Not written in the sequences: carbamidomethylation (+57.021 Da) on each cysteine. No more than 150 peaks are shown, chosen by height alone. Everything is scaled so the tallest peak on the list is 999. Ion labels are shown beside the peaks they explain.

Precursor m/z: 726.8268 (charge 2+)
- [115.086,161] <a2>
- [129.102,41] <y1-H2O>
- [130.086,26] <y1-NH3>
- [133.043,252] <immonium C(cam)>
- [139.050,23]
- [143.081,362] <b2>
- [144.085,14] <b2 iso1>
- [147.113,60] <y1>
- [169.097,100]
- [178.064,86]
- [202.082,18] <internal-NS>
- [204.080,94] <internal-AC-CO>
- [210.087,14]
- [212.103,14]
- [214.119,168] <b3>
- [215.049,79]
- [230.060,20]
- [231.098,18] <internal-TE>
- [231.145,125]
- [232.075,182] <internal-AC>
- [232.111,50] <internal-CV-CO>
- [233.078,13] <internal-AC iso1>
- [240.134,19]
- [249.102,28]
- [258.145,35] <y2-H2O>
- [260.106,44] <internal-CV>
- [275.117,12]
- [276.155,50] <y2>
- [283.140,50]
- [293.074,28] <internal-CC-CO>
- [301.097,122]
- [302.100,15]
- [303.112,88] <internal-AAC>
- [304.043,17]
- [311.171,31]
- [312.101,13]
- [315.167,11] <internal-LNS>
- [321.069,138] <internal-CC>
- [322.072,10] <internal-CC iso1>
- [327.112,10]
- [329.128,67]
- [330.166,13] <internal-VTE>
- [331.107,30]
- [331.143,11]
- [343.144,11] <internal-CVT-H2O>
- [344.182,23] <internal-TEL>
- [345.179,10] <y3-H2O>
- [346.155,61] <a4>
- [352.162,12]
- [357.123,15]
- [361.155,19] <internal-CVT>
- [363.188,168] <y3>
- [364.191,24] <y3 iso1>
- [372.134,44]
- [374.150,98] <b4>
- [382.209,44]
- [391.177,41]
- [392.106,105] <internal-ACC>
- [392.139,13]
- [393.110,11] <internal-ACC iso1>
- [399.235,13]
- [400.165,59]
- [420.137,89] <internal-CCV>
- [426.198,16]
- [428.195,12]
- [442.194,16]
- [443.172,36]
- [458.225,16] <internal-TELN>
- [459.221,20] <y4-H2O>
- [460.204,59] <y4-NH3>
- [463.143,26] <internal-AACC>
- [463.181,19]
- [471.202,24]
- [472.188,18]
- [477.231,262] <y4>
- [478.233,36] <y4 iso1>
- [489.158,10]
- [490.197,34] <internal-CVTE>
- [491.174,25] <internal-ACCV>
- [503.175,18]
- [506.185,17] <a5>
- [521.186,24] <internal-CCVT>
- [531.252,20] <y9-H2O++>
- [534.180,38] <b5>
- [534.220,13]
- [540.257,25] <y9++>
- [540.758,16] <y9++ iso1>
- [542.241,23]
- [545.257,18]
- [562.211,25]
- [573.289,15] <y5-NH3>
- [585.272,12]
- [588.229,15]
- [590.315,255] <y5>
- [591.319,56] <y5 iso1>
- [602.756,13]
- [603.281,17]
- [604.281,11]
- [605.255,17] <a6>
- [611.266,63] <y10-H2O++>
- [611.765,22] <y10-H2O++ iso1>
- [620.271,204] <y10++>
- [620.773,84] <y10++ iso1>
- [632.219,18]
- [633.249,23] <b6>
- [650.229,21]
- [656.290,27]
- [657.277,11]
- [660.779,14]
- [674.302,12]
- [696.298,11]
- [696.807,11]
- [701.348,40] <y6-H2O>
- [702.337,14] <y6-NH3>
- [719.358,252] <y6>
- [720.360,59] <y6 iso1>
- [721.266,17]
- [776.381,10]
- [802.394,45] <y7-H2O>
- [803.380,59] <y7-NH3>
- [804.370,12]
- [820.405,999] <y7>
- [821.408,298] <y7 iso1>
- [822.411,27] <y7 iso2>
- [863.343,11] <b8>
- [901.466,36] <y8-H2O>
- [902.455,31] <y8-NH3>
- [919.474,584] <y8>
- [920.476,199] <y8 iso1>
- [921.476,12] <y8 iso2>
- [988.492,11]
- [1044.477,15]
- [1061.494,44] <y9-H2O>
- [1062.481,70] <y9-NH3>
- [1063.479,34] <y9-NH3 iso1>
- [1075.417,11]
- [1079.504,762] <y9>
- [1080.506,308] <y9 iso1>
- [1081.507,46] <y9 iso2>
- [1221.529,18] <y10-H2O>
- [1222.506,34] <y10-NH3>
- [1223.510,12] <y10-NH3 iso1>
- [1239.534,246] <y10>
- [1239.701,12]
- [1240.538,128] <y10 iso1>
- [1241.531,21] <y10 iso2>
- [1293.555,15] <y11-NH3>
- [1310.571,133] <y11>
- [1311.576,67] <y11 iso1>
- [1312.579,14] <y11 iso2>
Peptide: AAACCVTELNSEK
Certainty: 99%
Modifications: only the fixed ones; Calculated mass: 1451.6385 Da; Bond coverage: 11 of 12; Observed mass: 1451.639 Da

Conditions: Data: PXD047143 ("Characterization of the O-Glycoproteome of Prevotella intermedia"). Species sampled: Prevotella intermedia ATCC 25611 = DSM 20706. Protein digestion was performed with trypsin. Spectrometer: Orbitrap Fusion Lumos.